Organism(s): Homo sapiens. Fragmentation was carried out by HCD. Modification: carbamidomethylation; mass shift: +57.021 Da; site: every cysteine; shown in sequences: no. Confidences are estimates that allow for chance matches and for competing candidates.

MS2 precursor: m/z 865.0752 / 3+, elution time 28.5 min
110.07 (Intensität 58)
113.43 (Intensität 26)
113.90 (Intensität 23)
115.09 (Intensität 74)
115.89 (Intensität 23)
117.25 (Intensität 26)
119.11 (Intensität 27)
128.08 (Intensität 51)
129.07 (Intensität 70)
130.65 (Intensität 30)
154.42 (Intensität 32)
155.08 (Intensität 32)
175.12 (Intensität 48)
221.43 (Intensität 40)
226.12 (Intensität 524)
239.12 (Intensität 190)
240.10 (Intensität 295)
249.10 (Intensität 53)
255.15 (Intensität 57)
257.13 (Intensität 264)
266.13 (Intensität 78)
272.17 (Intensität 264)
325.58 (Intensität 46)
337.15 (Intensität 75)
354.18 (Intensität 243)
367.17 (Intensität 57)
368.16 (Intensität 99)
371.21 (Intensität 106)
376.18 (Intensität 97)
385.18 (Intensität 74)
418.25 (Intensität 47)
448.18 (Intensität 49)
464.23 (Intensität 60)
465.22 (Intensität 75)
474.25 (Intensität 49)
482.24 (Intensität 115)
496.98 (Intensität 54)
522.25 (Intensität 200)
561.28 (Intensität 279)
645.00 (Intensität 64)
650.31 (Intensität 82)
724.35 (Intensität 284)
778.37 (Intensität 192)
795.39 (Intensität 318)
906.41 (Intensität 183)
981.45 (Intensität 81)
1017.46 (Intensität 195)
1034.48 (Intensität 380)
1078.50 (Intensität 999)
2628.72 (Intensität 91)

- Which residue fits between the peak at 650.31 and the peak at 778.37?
  Measured gap 128.06 versus residue mass 128.06: a match to glutamine (Q).

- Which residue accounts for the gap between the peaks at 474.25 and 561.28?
  The residue matching the gap of 87.03 is serine (S), residue mass 87.03.

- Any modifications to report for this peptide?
  Modifications to report: none.

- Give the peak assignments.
  1078.50 is y10 | 226.12 is internal QP | 1034.48 is b8 | 795.39 is y7 | 724.35 is y6 | 561.28 is y5 | 257.13 is internal QQ | 272.17 is y2 | 354.18 is internal QQP | 522.25 is b4 | 1017.46 is b8-NH3 | 778.37 is b6 | 906.41 is b7 | 482.24 is internal QQQP | 376.18 is b3-H2O | 650.31 is b5 | 981.45 is y9 | 266.13 is b2 | 385.18 is internal QQQ | 110.07 is imm(H) | 255.15 is y2-NH3 | 249.10 is b2-NH3 | 474.25 is y4 | 175.12 is y1 | 155.08 is internal PG

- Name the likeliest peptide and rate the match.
  HQQQQQQQPQQQPGEAYSAMPR
Match confidence: confident

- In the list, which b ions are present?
  b2, b4, b5, b6, b7 and b8.

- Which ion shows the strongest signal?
  Ion: y10. m/z: 1078.50. Corresponds to the last 10 residues (PGEAYSAMPR), charge 1+.